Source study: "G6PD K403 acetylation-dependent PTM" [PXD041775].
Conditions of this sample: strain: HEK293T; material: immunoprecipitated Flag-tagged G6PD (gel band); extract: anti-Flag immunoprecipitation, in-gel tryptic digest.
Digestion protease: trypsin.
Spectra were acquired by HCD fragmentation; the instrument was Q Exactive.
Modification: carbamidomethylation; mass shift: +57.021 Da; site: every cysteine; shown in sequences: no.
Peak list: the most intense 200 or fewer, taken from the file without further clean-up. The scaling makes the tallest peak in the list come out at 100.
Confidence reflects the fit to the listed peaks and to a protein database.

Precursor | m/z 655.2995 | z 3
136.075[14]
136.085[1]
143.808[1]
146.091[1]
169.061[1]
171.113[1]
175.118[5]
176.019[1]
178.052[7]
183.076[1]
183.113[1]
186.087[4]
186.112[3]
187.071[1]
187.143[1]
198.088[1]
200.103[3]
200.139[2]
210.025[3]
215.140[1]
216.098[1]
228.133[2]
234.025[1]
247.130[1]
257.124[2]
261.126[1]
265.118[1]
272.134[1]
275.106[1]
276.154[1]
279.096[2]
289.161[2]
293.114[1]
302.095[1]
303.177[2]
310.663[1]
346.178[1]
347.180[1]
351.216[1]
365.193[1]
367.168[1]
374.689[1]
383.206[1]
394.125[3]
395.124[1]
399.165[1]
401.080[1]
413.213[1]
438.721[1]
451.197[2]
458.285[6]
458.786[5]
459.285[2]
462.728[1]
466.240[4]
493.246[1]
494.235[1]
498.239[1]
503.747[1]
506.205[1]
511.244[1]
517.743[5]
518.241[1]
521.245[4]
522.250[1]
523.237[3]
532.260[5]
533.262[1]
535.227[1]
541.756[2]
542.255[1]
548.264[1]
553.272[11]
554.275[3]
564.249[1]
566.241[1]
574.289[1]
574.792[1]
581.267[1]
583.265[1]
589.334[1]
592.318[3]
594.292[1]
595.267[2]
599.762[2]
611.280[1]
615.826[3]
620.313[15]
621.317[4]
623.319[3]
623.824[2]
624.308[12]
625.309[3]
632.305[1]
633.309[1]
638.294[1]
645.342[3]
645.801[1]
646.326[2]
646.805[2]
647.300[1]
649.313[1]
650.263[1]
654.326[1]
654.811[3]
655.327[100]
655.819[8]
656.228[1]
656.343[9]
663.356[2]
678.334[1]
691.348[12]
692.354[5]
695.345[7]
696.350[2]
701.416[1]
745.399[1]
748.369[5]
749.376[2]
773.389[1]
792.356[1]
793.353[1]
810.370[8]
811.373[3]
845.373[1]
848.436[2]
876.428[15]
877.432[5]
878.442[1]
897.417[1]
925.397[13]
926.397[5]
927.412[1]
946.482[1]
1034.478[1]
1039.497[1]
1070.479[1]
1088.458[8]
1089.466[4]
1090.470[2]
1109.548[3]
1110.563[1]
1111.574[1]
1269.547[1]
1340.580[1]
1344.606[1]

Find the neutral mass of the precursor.
Take the m/z, subtract 1.00728, multiply what remains by 3, and you get 1962.877 Da.

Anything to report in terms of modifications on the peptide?
None.

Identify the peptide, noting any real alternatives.
RNSYVAGQYDDAASYQR
Confidence in the match: confident, 99%

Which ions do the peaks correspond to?
175.118 y1
303.177 y2
466.240 y3
553.272 y4
624.308 y5
695.345 y6
810.370 y7
925.397 y8
1088.458 y9
521.245 b4
261.126 b4^2
620.313 b5
310.663 b5^2
691.348 b6
346.178 b6^2
748.369 b7
374.689 b7^2
876.428 b8
438.721 b8^2
1039.497 b9
1269.547 b11
1340.580 b12
792.356 y7-H2O
599.762 y10-H2O^2
511.244 b9-H2O^2
493.246 a4
592.318 a5
663.356 a6
848.436 a8
171.113 int VA
186.087 int GQ
187.071 int DA
228.133 int VAG
257.124 int AGQ
279.096 int YD
302.095 int DDA
394.125 int YDD
136.075 imm Y
522.250 b4 iso1
554.275 y4 iso1
621.317 b5 iso1
625.309 y5 iso1
692.354 b6 iso1
696.350 y6 iso1
749.376 b7 iso1
793.353 y7-H2O iso1
811.373 y7 iso1
877.432 b8 iso1
878.442 b8 iso2
926.397 y8 iso1
1089.466 y9 iso1
1090.470 y9 iso2

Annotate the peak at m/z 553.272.
Ion y4 is the peak at m/z 553.272: the last 4 residues (SYQR), charge 1+.

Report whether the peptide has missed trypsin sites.
1 missed: after R1.

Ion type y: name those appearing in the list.
y1, y2, y3, y4, y5, y6, y7, y8 and y9.